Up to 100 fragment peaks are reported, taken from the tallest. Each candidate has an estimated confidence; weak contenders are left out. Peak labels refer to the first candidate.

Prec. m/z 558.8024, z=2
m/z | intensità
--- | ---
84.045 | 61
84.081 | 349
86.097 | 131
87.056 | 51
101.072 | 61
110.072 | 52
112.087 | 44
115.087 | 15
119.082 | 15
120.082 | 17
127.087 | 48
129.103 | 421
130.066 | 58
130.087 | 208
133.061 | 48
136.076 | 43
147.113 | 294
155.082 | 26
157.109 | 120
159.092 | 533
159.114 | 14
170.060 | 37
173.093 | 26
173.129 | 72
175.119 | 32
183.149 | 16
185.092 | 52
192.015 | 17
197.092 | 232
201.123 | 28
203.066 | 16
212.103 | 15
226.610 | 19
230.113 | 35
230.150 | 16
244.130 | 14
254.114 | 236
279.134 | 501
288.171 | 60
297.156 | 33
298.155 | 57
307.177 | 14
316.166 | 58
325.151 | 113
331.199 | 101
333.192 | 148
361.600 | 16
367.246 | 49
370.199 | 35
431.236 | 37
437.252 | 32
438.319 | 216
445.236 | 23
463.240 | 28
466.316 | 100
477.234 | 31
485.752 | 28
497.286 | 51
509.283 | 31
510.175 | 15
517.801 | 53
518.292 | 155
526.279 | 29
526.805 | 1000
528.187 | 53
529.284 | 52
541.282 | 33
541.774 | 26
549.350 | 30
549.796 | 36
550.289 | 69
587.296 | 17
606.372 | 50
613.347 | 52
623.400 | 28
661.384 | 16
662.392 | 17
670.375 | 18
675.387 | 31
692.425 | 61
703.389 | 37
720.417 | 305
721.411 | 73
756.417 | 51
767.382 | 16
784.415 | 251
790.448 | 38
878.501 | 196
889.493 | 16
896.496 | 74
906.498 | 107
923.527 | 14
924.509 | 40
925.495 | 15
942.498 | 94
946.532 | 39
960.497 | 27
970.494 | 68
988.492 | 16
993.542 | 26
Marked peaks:
147.113: y1 +K
333.192: y2 +W
960.497: y8
367.246: b3 +RPL
466.316: b4 +V
613.347: b5 +M(+15.99)
307.177: b5²⁺
670.375: b6 +G
784.415: b7 +N
970.494: b8 +W
485.752: b8²⁺
129.103: y1-H2O
130.087: y1-NH3
316.166: y2-NH3
587.296: y5-CH4SO
896.496: y8-CH4SO
549.350: b5-CH4SO
606.372: b6-CH4SO
720.417: b7-CH4SO
767.382: b7-NH3
906.498: b8-CH4SO
477.234: b8-NH3²⁺
438.319: a4
756.417: a7
942.498: a8
526.805: parent-CH4SO²⁺
549.796: parent-H2O²⁺
550.289: parent-NH3²⁺
84.081: imm K-NH3
86.097: imm L/I
87.056: imm N
112.087: imm R-NH3
159.092: imm W
Top hit: RPLVM(+15.99)GNWK (99%)
Calculated mass: 1115.5910 Da; Error: -0.7 ppm; Cleavages seen: 7 of 8; Order not shown by the fragments: P2-L3

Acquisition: Adult equine tapeworms were maintained in vitro and their secretome was fractionated by size exclusion chromatography into extracellular vesicles (EVs) and EV-depleted excretory-secretory products (ESP). Proteomics profiled whole EVs, trypsin-shaved EV surface proteins and EV-depleted ESP to identify putative immune modulators, searched against a new de novo transcriptome. Proteolysis was carried out with trypsin. The measurements were made on Q Exactive HF.